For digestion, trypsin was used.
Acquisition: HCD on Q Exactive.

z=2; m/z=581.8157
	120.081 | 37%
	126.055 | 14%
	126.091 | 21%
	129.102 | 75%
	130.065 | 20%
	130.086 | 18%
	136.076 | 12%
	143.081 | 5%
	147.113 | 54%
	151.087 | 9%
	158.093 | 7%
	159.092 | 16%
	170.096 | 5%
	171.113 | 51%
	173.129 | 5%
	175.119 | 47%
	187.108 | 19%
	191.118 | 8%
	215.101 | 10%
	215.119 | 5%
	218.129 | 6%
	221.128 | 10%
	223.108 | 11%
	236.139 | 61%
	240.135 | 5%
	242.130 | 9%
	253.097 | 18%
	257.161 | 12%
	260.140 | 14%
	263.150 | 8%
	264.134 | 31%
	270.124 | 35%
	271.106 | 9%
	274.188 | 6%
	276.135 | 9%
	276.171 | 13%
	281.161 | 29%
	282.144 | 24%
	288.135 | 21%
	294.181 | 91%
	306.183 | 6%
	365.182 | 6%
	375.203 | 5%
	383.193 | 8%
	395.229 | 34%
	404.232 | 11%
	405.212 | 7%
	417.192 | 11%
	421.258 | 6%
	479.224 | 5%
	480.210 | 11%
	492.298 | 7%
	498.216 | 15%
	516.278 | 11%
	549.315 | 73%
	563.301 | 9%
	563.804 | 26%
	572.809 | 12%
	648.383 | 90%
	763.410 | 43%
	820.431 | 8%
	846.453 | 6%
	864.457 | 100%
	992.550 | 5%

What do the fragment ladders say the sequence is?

The precursor at m/z 581.8157, charge 2+, has a neutral mass of 1161.617 Da.

Beginning at water plus a proton (19.018), read the y ions from the C-terminus:
y1 175.119: +156.101 = R
y2 274.188: +99.069 = V
y3 421.258: +147.070 = F
y4 492.298: +71.040 = A
y5 549.315: +57.017 = G
y6 648.383: +99.068 = V
y7 763.410: +115.027 = D
y8 864.457: +101.047 = T
y9 992.550: +128.093 = K
What is left from the last y ion to MH+: 170.07 = Q with the terminal +42.01

With a calculated mass of 1161.614 Da, (ac)-QKTDVGAFVR is the matched peptide.

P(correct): 0.85
Ion assignments:
  175.119 y1+
  274.188 y2+
  421.258 y3+
  492.298 y4+
  549.315 y5+
  648.383 y6+
  763.410 y7+
  864.457 y8+
  992.550 y9+
  158.093 y1-NH3+
  257.161 y2-NH3+
  404.232 y3-NH3+
  846.453 y8-H2O+
  281.161 b2-H2O+
  282.144 b2-NH3+
  383.193 b3-NH3+
  498.216 b4-NH3+
  143.081 a1+
  572.809 precursor-H2O++
  276.135 int GAF
  375.203 int VGAF
  120.081 imm(F)